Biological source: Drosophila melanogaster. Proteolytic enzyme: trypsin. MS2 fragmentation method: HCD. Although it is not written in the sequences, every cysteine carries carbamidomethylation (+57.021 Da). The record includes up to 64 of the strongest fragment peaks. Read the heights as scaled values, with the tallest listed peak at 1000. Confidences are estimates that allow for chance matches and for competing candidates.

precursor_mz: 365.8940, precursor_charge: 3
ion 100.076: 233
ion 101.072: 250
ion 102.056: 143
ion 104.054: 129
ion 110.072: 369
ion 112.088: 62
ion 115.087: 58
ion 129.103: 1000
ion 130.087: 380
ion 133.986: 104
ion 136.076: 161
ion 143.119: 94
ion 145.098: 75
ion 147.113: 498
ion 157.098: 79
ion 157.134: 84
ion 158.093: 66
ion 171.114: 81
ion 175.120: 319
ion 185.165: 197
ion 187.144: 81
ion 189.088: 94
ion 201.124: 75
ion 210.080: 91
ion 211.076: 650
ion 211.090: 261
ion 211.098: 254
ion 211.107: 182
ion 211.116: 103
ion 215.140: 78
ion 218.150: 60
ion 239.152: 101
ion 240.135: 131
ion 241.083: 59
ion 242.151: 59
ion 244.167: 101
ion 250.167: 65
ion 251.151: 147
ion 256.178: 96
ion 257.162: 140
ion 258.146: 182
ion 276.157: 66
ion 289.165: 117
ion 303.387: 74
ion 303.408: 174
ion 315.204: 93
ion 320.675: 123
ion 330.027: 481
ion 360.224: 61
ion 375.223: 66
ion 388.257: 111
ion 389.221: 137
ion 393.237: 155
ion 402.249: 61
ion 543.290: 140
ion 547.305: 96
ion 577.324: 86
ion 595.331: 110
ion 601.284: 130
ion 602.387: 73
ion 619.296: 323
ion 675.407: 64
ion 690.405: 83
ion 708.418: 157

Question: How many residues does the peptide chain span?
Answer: The peptide is 9 residues long.

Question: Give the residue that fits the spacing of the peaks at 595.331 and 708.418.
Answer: Peak-to-peak difference 113.087; matches leucine or isoleucine (L/I), residue mass 113.084.

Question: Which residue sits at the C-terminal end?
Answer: Lysine, written K.

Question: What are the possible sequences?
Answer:
1) VRHTTLIQK (99%)

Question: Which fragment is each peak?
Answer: 101.072 is immonium Q, 110.072 is immonium H, 112.088 is immonium R-NH3, 129.103 is y1-H2O, 130.087 is y1-NH3, 147.113 is y1, 239.152 is b2-NH3, 256.178 is b2, 257.162 is y2-H2O, 258.146 is y2-NH3, 289.165 is b5-H2O^2+, 375.223 is b3-H2O, 388.257 is y3, 393.237 is b3, 402.249 is b7-H2O^2+, 577.324 is b5-H2O, 595.331 is b5, 602.387 is y5, 690.405 is b6-H2O, 708.418 is b6

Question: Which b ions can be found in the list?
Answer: b2, b3, b5 and b6.